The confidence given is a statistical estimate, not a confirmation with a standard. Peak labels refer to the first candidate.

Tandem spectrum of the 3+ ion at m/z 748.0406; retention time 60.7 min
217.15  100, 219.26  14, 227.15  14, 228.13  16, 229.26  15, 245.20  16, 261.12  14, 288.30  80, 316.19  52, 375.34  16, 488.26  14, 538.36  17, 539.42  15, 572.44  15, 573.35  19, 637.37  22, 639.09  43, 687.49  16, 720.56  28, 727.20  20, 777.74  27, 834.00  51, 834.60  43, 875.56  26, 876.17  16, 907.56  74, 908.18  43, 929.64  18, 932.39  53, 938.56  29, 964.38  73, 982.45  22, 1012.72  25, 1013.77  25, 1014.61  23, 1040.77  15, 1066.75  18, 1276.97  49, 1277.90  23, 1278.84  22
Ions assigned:
217.15 b2
288.30 y2
316.19 b3
637.37 y5
639.09 y11²⁺
720.56 y12²⁺
777.74 y13²⁺
834.00 y14²⁺
907.56 y15²⁺
938.56 y8 or a8
964.38 y16²⁺
1013.77 y17²⁺
Proposed sequence: SEVLM(ox)INYPIKDADSFDLR [confident]
Modifications: oxidation on M5 | Intensity explained: 50% | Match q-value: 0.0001 | Neutral mass: 2241.100 Da | Order taken from the database: S1-E2, P9-D14, S15-D17, L18-R19

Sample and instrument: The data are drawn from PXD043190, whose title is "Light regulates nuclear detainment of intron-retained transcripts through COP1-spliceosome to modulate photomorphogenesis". This sample is of Arabidopsis thaliana origin. Sample details: genotype: DCS4 overexpression (Flag tag); treatment: immunoprecipitation bait DCS4 (Flag tag). The peptides result from digestion with trypsin. Fragment spectra were generated by HCD and measured on Orbitrap Fusion. Fragment masses are of low resolution, good to about 0.5 m/z.